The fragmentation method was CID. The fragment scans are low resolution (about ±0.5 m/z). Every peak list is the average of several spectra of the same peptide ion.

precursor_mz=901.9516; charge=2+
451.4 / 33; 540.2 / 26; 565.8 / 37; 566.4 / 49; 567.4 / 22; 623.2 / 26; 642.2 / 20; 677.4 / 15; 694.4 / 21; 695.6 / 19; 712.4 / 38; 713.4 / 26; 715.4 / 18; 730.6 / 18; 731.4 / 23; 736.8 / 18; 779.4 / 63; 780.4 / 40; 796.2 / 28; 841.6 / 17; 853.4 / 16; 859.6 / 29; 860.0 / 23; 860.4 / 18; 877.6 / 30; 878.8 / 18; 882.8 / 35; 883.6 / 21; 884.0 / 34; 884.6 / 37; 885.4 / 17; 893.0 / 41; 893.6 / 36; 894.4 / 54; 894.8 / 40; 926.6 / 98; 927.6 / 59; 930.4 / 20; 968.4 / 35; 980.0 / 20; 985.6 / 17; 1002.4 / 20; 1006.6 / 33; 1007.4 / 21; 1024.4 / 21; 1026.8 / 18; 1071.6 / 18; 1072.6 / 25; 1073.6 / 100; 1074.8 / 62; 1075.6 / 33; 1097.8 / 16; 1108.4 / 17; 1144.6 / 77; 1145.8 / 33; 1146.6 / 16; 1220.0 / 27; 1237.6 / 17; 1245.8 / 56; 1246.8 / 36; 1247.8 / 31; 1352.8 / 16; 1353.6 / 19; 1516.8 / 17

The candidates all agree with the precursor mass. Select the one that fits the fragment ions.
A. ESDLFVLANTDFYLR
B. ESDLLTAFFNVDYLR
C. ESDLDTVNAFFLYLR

It is B, ESDLLTAFFNVDYLR. Matching b and y ions: 4 for A, 14 for B and 3 for C.

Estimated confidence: 99%
Annotation:
ion	m/z
y3	451.4
y4	566.4
y6	779.4
y7	926.6
y8	1073.6
y9	1144.6
y10	1245.8
y12²⁺	736.8
b7	730.6
b8	877.6
b9	1024.4
b11	1237.6
b12	1352.8
b5-H2O	540.2
b7-H2O	712.4
b8-H2O	859.6
b9-H2O	1006.6
precursor-H2O²⁺	893.0
y4 M+1	567.4
y6 M+1	780.4
y7 M+1	927.6
b9-H2O M+1	1007.4
y10 M+1	1246.8